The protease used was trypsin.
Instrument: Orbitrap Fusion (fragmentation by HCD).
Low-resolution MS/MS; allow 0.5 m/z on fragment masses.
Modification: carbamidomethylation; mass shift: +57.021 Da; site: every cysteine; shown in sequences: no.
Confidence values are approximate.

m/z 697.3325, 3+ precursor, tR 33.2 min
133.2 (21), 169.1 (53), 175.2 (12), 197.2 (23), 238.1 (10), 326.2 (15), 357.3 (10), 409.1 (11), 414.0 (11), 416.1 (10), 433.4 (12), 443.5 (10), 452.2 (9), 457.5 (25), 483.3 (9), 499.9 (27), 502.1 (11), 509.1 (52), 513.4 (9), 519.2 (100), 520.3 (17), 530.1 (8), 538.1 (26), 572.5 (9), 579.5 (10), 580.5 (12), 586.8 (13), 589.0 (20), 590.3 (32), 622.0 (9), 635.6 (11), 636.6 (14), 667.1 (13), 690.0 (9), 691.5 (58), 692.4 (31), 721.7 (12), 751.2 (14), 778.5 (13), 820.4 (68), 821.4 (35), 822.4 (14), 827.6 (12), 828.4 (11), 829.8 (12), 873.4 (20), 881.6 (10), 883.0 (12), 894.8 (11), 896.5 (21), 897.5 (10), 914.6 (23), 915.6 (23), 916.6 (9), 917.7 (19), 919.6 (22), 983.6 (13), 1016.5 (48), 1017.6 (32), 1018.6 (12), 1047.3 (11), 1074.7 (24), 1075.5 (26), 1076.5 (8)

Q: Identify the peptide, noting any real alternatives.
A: IYREPPASCPVETAPSCR - high

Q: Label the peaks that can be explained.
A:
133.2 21 ?
169.1 53 ?
175.2 12 y1
197.2 23 ?
238.1 10 ?
326.2 15 ?
357.3 10 ?
409.1 11 ?
414.0 11 ?
416.1 10 ?
433.4 12 b3
443.5 10 ?
452.2 9 ?
457.5 25 ?
483.3 9 ?
499.9 27 ?
502.1 11 ?
509.1 52 y9^2
513.4 9 ?
519.2 100 y4
520.3 17 y4 13C
530.1 8 ?
538.1 26 b9^2
572.5 9 ?
579.5 10 ?
580.5 12 ?
586.8 13 ?
589.0 20 y10^2
590.3 32 y5
622.0 9 ?
635.6 11 ?
636.6 14 ?
667.1 13 ?
690.0 9 ?
691.5 58 y6
692.4 31 y6 13C
721.7 12 ?
751.2 14 b13^2
778.5 13 ?
820.4 68 y7
821.4 35 y7 13C
822.4 14 ?
827.6 12 b7
828.4 11 ?
829.8 12 y15^2
873.4 20 ?
881.6 10 ?
883.0 12 ?
894.8 11 ?
896.5 21 b8-H2O
897.5 10 b8-H2O 13C
914.6 23 b8
915.6 23 ?
916.6 9 ?
917.7 19 ?
919.6 22 y8
983.6 13 ?
1016.5 48 y9
1017.6 32 y9 13C
1018.6 12 ?
1047.3 11 ?
1074.7 24 b9
1075.5 26 ?
1076.5 8 ?

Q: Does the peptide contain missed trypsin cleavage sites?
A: The enzyme failed to cut after R3, giving a count of 1.

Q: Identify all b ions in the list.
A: b3, b7, b8, b9 and b13.